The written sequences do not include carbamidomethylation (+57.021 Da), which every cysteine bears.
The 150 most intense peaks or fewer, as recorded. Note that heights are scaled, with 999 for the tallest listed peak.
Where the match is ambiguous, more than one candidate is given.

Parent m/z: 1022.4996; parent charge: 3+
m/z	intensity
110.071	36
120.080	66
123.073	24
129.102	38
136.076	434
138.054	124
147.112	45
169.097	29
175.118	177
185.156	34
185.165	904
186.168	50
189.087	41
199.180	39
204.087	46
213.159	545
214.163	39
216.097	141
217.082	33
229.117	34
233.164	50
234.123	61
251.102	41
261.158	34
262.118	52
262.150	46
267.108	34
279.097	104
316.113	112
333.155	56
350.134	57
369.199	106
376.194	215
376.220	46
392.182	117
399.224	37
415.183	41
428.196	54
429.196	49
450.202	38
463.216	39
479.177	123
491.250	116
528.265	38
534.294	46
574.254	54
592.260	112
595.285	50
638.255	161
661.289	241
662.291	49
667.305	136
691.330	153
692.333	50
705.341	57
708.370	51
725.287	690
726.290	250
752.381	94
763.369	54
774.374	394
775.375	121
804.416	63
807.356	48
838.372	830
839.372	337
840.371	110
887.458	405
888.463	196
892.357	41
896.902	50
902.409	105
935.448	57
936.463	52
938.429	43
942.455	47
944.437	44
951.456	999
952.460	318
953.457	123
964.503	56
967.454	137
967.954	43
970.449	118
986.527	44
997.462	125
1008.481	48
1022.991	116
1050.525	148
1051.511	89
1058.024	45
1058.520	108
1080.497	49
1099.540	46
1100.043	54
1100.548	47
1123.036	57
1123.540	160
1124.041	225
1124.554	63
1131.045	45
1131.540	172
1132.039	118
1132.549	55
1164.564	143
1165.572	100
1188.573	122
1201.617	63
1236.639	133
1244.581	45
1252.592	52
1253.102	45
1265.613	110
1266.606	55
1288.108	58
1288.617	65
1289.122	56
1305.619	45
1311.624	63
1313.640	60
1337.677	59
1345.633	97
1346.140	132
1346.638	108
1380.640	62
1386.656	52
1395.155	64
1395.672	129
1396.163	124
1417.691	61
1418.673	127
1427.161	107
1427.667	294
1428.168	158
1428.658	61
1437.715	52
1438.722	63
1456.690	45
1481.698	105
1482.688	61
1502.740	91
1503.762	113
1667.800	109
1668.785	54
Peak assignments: 175.118 is y(1), 262.150 is y(2), 376.194 is y(3), 638.255 is y(5), 725.287 is y(6), 838.372 is y(7), 951.456 is y(8), 1050.525 is y(9), 1164.564 is y(10), 1265.613 is y(11), 1380.640 is y(12), 1481.698 is y(13), 1667.800 is y(15), 967.454 is y(17)²⁺, 1131.540 is y(20)²⁺, 1252.592 is y(22)²⁺, 1427.161 is y(25)²⁺, 213.159 is b(2), 376.220 is b(3), 491.250 is b(4), 691.330 is b(6), 804.416 is b(7), 1008.481 is b(18)²⁺, 1058.024 is b(19)²⁺, 1345.633 is b(24)²⁺, 574.254 is y(5)-CH4SO, 661.289 is y(6)-CH4SO, 774.374 is y(7)-CH4SO, 887.458 is y(8)-CH4SO, 986.527 is y(9)-CH4SO, 1201.617 is y(11)-CH4SO, 1417.691 is y(13)-CH4SO, 935.448 is y(17)-CH4SO²⁺, 1099.540 is y(20)-CH4SO²⁺, 1395.155 is y(25)-CH4SO²⁺, 942.455 is b(17)-H2O²⁺, 185.165 is a(2), 189.087 is int. Q[+0.9840]S-CO, 216.097 is int. SQ, 217.082 is int. Q[+0.9840]S, 251.102 is int. YD-CO, 267.108 is int. HQ[+0.9840], 279.097 is int. YD, 316.113 is int. DAE, 350.134 is int. YDA, 392.182 is int. LYD, 429.196 is int. DAEI, 463.216 is int. LYDA, 479.177 is int. YDAE, 110.071 is imm. H, 136.076 is imm. Y, 186.168 is a(2) 13C, 214.163 is b(2) 13C, 662.291 is y(6)-CH4SO 13C, 692.333 is b(6) 13C, 726.290 is y(6) 13C, 775.375 is y(7)-CH4SO 13C, 839.372 is y(7) 13C, 840.371 is y(7) 13C2, 888.463 is y(8)-CH4SO 13C, 952.460 is y(8) 13C, 953.457 is y(8) 13C2, 967.954 is y(17)²⁺ 13C, 1058.520 is b(19)²⁺ 13C, 1100.043 is y(20)-CH4SO²⁺ 13C, 1100.548 is y(20)-CH4SO²⁺ 13C2, 1132.039 is y(20)²⁺ 13C, 1132.549 is y(20)²⁺ 13C2, 1165.572 is y(10) 13C, 1253.102 is y(22)²⁺ 13C, 1266.606 is y(11) 13C, 1346.140 is b(24)²⁺ 13C, 1346.638 is b(24)²⁺ 13C2, 1427.667 is y(25)²⁺ 13C, 1428.168 is y(25)²⁺ 13C2, 1428.658 is y(25)²⁺ 13C3
Putative peptide: VLYDAEISQIHQ[+0.9840]SVTDTNVILSM[+15.9949]DNSR
Confidence in the match: 95%
PTMs: deamidation on Q12 and oxidation on M23 | Formula: C129H209N35O49S | Calculated mass: 3064.4659 Da | Error: +3.6 ppm | Bond coverage: 20 of 26 | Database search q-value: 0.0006 | Protein's organism: Homo sapiens | Stretches of unproven order: V1-L2, S8-I10, H11-Q12, S13-V14, M23-D24

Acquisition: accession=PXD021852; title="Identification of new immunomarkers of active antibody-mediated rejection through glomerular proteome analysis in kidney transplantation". Origin (species): Homo sapiens. Sample conditions: material: laser-microdissected glomeruli from FFPE kidney allograft biopsy. The proteins had been digested by trypsin. The instrument was Orbitrap Fusion Lumos.